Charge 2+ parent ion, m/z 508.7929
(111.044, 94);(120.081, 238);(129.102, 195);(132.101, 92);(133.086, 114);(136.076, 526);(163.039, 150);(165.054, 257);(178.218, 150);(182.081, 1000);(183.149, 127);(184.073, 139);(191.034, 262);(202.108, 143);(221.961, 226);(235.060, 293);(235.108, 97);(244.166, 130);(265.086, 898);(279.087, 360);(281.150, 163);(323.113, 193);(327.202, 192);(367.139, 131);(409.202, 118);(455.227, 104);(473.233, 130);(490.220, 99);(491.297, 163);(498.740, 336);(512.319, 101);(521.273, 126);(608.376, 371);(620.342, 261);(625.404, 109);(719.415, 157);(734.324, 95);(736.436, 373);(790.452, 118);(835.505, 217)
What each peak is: 182.081 [y1 +Y]; 281.150 [y2 +V]; 608.376 [b6]; 736.436 [b7 +Q]; 835.505 [b8 +V]; 719.415 [b7-NH3]; 136.076 [imm Y]
Candidates, best first:
#1 QPGVLIQVY | 0.70
#2 anything else | 0.30

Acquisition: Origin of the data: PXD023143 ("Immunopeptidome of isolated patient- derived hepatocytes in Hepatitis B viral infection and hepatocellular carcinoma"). Origin (species): Homo sapiens. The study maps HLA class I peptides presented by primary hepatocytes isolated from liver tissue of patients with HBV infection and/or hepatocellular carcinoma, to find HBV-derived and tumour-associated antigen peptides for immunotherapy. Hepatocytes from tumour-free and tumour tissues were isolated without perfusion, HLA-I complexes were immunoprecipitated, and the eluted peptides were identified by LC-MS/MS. Sample details: extract: HLA-I bound peptides (immunoprecipitation). Digestion enzyme: none used. Data were collected with HCD fragmentation on Orbitrap Fusion Lumos.